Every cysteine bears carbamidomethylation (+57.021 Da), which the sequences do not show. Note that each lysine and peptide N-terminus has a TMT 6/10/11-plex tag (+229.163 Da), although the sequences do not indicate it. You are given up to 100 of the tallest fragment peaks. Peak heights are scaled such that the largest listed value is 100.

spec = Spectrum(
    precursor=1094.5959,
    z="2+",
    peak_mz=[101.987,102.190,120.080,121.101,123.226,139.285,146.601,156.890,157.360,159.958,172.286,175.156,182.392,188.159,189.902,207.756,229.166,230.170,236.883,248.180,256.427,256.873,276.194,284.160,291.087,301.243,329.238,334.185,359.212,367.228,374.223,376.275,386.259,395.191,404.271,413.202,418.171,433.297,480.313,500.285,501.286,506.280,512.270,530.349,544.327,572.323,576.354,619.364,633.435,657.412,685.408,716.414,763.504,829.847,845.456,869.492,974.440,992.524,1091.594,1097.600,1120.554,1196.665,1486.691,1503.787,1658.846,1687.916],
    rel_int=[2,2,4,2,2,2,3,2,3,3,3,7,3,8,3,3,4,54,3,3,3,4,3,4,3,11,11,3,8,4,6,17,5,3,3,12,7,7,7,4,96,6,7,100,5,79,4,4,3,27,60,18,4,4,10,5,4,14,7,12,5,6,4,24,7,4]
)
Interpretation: VGDAIPSVEVFEGEPGK, almost certain, 99%
Mods: only the fixed ones | Calculated monoisotopic mass: 2187.1829 Da | Precursor error: -2.6 ppm | Intensity explained: 80% | Bonds covered: 13 of 16 | Source protein: Peroxiredoxin-5, mitochondrial (Prdx5, P99029) | Protein's organism: Mus musculus | Precursor neutral mass: 2187.177 Da
What each peak is: 530.35 is y3; 501.29 is b3; 572.32 is b4; 685.41 is b5; 230.17 is whole tag; 657.41 is a5; 1503.79 is y12; 716.41 is y5; 376.28 is y1; 992.52 is y7; 1097.60 is b9; 413.20 is int(PSVE); 301.24 is a1; 329.24 is b1; 845.46 is y6; 1658.85 is b14; 512.27 is int(PSVEV); 1091.59 is y8; 433.30 is y2; 1196.67 is b10; 869.49 is b7; 386.26 is b2; 544.33 is a4; 1687.92 is y14; 120.08 is imm. F; 284.16 is int(PSV)

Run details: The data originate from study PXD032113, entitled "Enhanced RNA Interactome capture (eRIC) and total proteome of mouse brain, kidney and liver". Sample origin: Mus musculus. Sample details: strain: C57BL/6J; genotype: wild type. The digestion used trypsin. MS used: Orbitrap Fusion Lumos.